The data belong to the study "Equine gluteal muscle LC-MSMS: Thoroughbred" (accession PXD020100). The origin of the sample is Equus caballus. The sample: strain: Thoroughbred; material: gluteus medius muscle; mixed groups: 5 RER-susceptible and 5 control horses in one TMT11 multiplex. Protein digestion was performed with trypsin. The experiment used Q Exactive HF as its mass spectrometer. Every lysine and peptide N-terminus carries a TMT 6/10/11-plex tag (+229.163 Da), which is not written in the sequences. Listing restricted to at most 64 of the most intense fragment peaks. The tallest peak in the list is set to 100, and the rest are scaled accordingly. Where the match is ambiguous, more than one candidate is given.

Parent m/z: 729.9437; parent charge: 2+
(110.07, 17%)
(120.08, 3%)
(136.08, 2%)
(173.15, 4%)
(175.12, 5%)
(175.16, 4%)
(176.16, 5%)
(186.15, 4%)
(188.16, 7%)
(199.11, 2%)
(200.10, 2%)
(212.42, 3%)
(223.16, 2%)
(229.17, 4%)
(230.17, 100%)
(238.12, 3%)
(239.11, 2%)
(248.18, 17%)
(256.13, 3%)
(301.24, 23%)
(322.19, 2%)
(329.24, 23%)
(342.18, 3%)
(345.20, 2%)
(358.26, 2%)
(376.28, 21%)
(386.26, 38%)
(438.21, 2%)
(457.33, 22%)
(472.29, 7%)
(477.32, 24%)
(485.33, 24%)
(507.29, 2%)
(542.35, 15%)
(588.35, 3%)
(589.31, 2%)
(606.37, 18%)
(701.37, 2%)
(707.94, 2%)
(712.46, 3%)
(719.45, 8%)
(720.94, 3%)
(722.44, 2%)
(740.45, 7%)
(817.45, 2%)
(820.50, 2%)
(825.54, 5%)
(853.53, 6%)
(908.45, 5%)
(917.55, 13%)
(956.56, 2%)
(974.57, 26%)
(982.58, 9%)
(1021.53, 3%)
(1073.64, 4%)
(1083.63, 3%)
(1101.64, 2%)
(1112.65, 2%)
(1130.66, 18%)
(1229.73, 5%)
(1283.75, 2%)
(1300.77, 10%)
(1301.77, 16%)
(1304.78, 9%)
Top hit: VGVGPTIETK
P(correct): 0.99
Competing matches: -
Chemical formula: C60[13C]8H117N13[15N]2O19 | Bonds covered: 9 of 9 | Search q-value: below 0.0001 | Protein: Titin (TTN, A0A5F5PKC5) | Position in protein: 18970-18979 | Protein's organism: Equus caballus | Measured neutral mass: 1457.873 Da | Order taken from the database: none
Annotation:
(110.07, 17%) "?"
(120.08, 3%) "?"
(136.08, 2%) "?"
(173.15, 4%) "?"
(175.12, 5%) "?"
(175.16, 4%) "?"
(176.16, 5%) "?"
(186.15, 4%) "?"
(188.16, 7%) "?"
(199.11, 2%) "internal PT"
(200.10, 2%) "?"
(212.42, 3%) "?"
(223.16, 2%) "?"
(229.17, 4%) "?"
(230.17, 100%) "tag ion"
(238.12, 3%) "internal GPT-H2O"
(239.11, 2%) "?"
(248.18, 17%) "?"
(256.13, 3%) "internal GPT"
(301.24, 23%) "a1"
(322.19, 2%) "?"
(329.24, 23%) "b1"
(342.18, 3%) "?"
(345.20, 2%) "?"
(358.26, 2%) "a2"
(376.28, 21%) "y1"
(386.26, 38%) "b2"
(438.21, 2%) "?"
(457.33, 22%) "a3"
(472.29, 7%) "?"
(477.32, 24%) "y2"
(485.33, 24%) "b3"
(507.29, 2%) "?"
(542.35, 15%) "b4"
(588.35, 3%) "y3-H2O"
(589.31, 2%) "?"
(606.37, 18%) "y3"
(701.37, 2%) "?"
(707.94, 2%) "?"
(712.46, 3%) "a6"
(719.45, 8%) "y4"
(720.94, 3%) "precursor-H2O 2+"
(722.44, 2%) "b6-H2O"
(740.45, 7%) "b6"
(817.45, 2%) "?"
(820.50, 2%) "y5"
(825.54, 5%) "a7"
(853.53, 6%) "b7"
(908.45, 5%) "?"
(917.55, 13%) "y6"
(956.56, 2%) "y7-H2O"
(974.57, 26%) "y7"
(982.58, 9%) "b8"
(1021.53, 3%) "?"
(1073.64, 4%) "y8"
(1083.63, 3%) "b9"
(1101.64, 2%) "?"
(1112.65, 2%) "y9-H2O"
(1130.66, 18%) "y9"
(1229.73, 5%) "?"
(1283.75, 2%) "?"
(1300.77, 10%) "?"
(1301.77, 16%) "?"
(1304.78, 9%) "?"